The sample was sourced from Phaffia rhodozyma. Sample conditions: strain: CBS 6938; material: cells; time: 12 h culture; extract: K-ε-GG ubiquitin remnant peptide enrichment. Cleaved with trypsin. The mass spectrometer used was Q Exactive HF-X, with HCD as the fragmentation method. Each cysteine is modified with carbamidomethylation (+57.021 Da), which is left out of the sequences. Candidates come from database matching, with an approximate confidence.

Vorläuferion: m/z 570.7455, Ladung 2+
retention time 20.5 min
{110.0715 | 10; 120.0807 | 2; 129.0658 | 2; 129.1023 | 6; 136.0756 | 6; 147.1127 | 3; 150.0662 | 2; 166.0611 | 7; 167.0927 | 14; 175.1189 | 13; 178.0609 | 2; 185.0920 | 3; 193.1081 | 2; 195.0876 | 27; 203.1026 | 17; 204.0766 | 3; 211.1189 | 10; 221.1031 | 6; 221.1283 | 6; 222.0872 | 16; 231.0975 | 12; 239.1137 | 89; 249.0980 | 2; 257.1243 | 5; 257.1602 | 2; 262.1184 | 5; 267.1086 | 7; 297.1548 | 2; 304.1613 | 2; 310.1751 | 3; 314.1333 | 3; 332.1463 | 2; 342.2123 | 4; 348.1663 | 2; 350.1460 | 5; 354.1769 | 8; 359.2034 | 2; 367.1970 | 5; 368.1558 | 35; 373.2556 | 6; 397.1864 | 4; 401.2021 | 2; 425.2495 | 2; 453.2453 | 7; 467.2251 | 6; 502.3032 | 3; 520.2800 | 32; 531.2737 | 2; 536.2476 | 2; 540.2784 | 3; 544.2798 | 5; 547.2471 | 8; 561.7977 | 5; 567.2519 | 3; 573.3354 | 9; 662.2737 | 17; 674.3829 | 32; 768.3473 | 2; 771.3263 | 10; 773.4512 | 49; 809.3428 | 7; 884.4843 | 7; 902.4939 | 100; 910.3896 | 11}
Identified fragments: 120.08 Imm-F, 175.12 y1, 203.10 a2, 231.10 b2, 304.16 y2, 314.13 b3-H2O, 332.15 b3, 547.25 y5, 662.27 y6, 809.34 y7, 910.39 y8
Top hit: TETFN(+0.98)GGEER
Confidence: 0.80
Competing matches: another sequence or form (0.20)
Measured neutral mass: 1139.476 Da